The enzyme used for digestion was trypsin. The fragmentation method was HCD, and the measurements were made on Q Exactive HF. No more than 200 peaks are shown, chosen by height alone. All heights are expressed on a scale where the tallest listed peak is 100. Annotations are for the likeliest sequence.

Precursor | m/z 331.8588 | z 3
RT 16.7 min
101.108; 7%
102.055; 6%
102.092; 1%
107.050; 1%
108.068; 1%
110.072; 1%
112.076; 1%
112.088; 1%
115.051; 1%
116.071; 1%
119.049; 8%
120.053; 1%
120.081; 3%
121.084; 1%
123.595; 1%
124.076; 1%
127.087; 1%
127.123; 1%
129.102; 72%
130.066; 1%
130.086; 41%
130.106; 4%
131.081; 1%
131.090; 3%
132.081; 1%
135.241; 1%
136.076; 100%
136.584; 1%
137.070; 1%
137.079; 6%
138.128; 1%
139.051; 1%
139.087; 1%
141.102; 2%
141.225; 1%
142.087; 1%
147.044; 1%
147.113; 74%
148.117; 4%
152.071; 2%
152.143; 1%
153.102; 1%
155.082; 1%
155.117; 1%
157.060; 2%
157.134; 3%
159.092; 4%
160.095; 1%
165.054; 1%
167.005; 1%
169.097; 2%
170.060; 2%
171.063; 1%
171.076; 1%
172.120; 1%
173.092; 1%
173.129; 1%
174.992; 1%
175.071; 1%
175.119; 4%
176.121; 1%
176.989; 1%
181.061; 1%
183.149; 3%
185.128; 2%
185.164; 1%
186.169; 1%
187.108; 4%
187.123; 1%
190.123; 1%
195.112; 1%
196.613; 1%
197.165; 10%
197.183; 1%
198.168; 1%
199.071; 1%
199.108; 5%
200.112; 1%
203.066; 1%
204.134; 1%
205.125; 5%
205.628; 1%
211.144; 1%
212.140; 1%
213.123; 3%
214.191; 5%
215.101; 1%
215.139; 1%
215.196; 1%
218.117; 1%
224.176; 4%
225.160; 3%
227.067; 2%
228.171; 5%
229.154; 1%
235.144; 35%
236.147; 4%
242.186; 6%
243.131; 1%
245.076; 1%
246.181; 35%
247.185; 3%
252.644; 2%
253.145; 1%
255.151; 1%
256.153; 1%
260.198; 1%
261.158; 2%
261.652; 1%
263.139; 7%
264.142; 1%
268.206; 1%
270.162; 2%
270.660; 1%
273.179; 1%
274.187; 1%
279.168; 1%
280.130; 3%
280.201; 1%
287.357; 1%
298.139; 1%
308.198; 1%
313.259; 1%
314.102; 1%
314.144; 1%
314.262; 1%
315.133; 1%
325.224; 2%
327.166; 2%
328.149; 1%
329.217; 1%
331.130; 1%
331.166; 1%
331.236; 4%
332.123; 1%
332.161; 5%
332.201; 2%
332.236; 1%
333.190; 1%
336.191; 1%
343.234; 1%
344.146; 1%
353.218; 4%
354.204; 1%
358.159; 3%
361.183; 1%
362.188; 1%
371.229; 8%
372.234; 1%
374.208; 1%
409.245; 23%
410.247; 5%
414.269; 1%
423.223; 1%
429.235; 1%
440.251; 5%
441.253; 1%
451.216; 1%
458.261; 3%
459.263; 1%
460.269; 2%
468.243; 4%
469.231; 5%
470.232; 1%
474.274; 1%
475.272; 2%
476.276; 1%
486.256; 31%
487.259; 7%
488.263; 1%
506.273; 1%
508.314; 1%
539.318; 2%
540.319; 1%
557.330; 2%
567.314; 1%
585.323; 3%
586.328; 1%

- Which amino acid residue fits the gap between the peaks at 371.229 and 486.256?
  A difference of 115.027 is observed; it matches aspartate (D), residue mass 115.027.

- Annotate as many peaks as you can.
  147.113 is y1, 246.181 is y2, 123.595 is y2^2+, 409.245 is y3, 205.125 is y3^2+, 508.314 is y4, 242.186 is b2, 371.229 is b3, 486.256 is b4, 585.323 is b5, 129.102 is y1-H2O, 130.086 is y1-NH3, 228.171 is y2-H2O, 229.154 is y2-NH3, 196.613 is y3-NH3^2+, 224.176 is b2-H2O, 225.160 is b2-NH3, 353.218 is b3-H2O, 354.204 is b3-NH3, 468.243 is b4-H2O, 469.231 is b4-NH3, 567.314 is b5-H2O, 101.108 is a1, 214.191 is a2, 343.234 is a3, 458.261 is a4, 557.330 is a5, 187.108 is int(DV-CO), 215.101 is int(DV), 227.067 is int(ED-H2O), 235.144 is int(VY-CO), 245.076 is int(ED), 263.139 is int(VY), 344.146 is int(EDV), 358.159 is int(IED), 102.055 is Imm-E, 136.076 is Imm-Y, 130.106 is y1-H2O iso1, 131.090 is y1-NH3 iso1, 137.079 is Imm-Y iso1, 148.117 is y1 iso1, 205.628 is y3^2+ iso1, 215.196 is a2 iso1, 236.147 is int(VY-CO) iso1, 247.185 is y2 iso1, 264.142 is int(VY) iso1, 372.234 is b3 iso1, 410.247 is y3 iso1, 459.263 is a4 iso1, 470.232 is b4-NH3 iso1, 487.259 is b4 iso1, 488.263 is b4 iso2, 586.328 is b5 iso1

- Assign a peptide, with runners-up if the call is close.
  1. KIEDVYVK	0.99

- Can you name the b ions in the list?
  b2, b3, b4 and b5.